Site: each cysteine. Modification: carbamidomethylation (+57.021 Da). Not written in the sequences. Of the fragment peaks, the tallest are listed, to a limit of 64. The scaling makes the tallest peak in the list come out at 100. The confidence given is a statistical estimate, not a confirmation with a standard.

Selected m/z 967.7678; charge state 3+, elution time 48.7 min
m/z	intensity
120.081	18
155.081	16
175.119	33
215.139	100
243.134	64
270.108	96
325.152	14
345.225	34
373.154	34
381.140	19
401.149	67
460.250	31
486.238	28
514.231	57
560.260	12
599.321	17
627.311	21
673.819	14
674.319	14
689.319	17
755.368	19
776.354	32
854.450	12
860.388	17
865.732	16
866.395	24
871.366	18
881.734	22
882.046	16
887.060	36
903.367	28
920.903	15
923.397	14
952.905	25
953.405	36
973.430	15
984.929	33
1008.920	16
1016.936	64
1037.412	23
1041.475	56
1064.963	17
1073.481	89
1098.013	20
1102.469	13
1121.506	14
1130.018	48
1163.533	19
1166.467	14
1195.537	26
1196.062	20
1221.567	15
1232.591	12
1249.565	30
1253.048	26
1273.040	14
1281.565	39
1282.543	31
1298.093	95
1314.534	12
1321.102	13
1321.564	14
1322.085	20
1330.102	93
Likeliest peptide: IEPGDMLLQVNEINFENM[+15.9949]SNDDAVR, carrying a sodium ion in place of a proton (+21.982 Da) at an undetermined site
Confidence in the match: very likely, 90%
From protein: Segment polarity protein dishevelled homolog DVL-3 (DVL3, Q92997) | Organism: Homo sapiens | Neutral mass: 2900.282 Da
Ion assignments: 215.139 = a(2) | 270.108 = internal PGD | 1298.093 = y(23)-CH4SO 2+ | 1330.102 = y(23) 2+ | 1073.481 = y(18) 2+ | 401.149 = internal PGDM | 1016.936 = y(17) 2+ | 243.134 = b(2) | 514.231 = internal PGDML | 1041.475 = y(18)-CH4SO 2+ | 1130.018 = y(19) 2+ | 1281.565 = y(22) 2+ | 953.405 = y(16) 2+ M+1 | 887.060 = y(23) 3+ | 345.225 = y(3) | 175.119 = y(1) | 984.929 = y(17)-CH4SO 2+ | 776.354 = y(7) | 460.250 = y(4) | 1249.565 = y(22)-CH4SO 2+ | 903.367 = y(15) 2+ | 1195.537 = y(20) 2+ | 1253.048 = y(21) 2+ | 952.905 = y(16) 2+ | 1098.013 = y(19)-CH4SO 2+ | 1163.533 = y(20)-CH4SO 2+ | 120.081 = Imm-F | 871.366 = y(15)-CH4SO 2+ | 1064.963 = y(18)-NH3 2+ | 689.319 = y(6) | 155.081 = internal PG | 920.903 = y(16)-CH4SO 2+ | 973.430 = y(9)-CH4SO | 1166.467 = y(10) | 1121.506 = y(19)-NH3 2+ | 1321.564 = y(23)-NH3 2+ | 923.397 = y(8) | 1273.040 = y(22)-NH3 2+ | 1102.469 = y(10)-CH4SO

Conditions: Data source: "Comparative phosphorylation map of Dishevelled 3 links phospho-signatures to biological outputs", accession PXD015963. The sample is from Homo sapiens. The study maps phosphorylation of human DVL3 induced by eight kinases (CK1ε, NEK2, PLK1, CK2α, RIPK4, PKCδ, TTBK2, Aurora A) to link phospho-signatures to function. FLAG-DVL3 was overexpressed in HEK293T cells alone (two controls per experiment) or with one kinase in three independent experiments. Immunoprecipitated DVL3 was analysed both unenriched (site occupancy) and after TiO2 phosphopeptide enrichment. Sample details: strain: HEK293T; material: cells, anti-FLAG immunoprecipitate (DVL3 gel band); genotype: FLAG-DVL3 overexpression; treatment: control (empty vector pcDNA3); extract: unenriched digest. The protease here was trypsin. Data were collected with HCD fragmentation on LTQ Orbitrap Elite.